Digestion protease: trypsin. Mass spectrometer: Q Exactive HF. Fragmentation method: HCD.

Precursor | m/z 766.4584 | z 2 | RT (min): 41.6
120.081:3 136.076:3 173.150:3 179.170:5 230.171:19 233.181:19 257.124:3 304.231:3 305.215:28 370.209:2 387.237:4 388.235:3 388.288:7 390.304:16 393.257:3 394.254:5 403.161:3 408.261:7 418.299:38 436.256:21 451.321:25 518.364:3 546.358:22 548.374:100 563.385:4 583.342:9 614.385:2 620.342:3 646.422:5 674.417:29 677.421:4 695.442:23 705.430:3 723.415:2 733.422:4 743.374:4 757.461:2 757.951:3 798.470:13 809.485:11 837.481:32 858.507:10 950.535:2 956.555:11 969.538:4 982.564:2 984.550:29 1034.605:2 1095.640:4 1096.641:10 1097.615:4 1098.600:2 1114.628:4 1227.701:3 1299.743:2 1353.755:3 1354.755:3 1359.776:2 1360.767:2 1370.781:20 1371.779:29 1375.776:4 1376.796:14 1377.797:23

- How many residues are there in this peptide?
  The peptide has 7 residues.

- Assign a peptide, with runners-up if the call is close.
  (+304.21)-LQQYFPK(+304.21)
How sure: very strong

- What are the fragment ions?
  120.081 = imm(F), 136.076 = imm(Y), 257.124 = int QQ, 305.215 = tag ion, 390.304 = a1, 418.299 = b1, 451.321 = y1, 518.364 = a2, 546.358 = b2, 548.374 = y2, 646.422 = a3, 674.417 = b3, 695.442 = y3, 757.461 = precursor-18^2+, 757.951 = precursor-17^2+, 809.485 = a4, 837.481 = b4, 858.507 = y4, 956.555 = a5, 969.538 = y5-17, 984.550 = b5, 1114.628 = y6
Another precursor seems to contribute: (+304.21)-MPSLPSYK(+304.21), 2+, precursor 765.95. Ions: 614.385 = y2, 620.342 = b3, 733.422 = b4, 798.470 = y4, 1095.640 = y7